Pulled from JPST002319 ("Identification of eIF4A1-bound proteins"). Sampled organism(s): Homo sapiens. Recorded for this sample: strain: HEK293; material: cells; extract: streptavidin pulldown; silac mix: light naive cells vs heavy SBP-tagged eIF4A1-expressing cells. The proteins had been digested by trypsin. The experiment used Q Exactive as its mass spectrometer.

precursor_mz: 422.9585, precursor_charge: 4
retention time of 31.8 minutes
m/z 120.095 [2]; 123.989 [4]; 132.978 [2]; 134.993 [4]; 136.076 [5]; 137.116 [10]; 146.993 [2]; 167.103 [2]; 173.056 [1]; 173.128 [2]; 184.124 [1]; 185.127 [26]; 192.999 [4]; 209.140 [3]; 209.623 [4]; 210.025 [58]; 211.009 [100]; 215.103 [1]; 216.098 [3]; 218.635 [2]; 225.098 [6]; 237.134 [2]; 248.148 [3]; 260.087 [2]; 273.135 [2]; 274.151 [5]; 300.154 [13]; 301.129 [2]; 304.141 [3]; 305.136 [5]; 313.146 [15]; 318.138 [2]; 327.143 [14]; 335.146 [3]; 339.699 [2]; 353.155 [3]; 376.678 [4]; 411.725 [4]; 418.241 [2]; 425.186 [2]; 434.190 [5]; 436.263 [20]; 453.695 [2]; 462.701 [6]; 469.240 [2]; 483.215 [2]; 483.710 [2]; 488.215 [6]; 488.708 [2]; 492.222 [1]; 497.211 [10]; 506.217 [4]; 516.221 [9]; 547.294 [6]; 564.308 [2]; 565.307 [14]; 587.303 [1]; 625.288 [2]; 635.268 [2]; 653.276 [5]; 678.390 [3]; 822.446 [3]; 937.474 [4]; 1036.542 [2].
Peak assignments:
  185.127 y1 +R[+10.0083]
  300.154 y2 +D
  436.263 y3 +K[+8.0142]
  218.635 y3++
  565.307 y4 +E
  678.390 y5 +L
  339.699 y5++
  822.446 y7 +GS
  411.725 y7++
  937.474 y8 +D
  469.240 y8++
  1036.542 y9 +V
  587.303 y10++ +H
  225.098 b2 +HS
  353.155 b3 +Q
  516.221 b4 +Y
  653.276 b5 +H
  327.143 b5++
  376.678 b6++ +V
  434.190 b7++ +D
  462.701 b8++ +G
  506.217 b9++ +S
  547.294 y4-H2O
  274.151 y4-H2O++
  335.146 b3-H2O
  635.268 b5-H2O
  318.138 b5-H2O++
  425.186 b7-H2O++
  453.695 b8-H2O++
  497.211 b9-H2O++
  625.288 a5
  173.056 int(DG)
  209.140 int(HV-CO)
  215.103 int(VD)
  216.098 int(SQ)
  237.134 int(HV)
  260.087 int(DGS)
  273.135 int(YH-CO)
  301.129 int(YH)
  136.076 immonium Y
Leading candidate: HSQYHVDGSLEK[+8.0142]DR[+10.0083] (0.99)
Mods: a heavy SILAC label on K12 and a heavy SILAC label on R14; Precursor error: +0.9 ppm; Bond coverage: 12 of 13; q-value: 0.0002; Protein: Serine/threonine-protein phosphatase PGAM5, mitochondrial (PGAM5, Q96HS1); Protein positions: 105-118; Protein's organism: Homo sapiens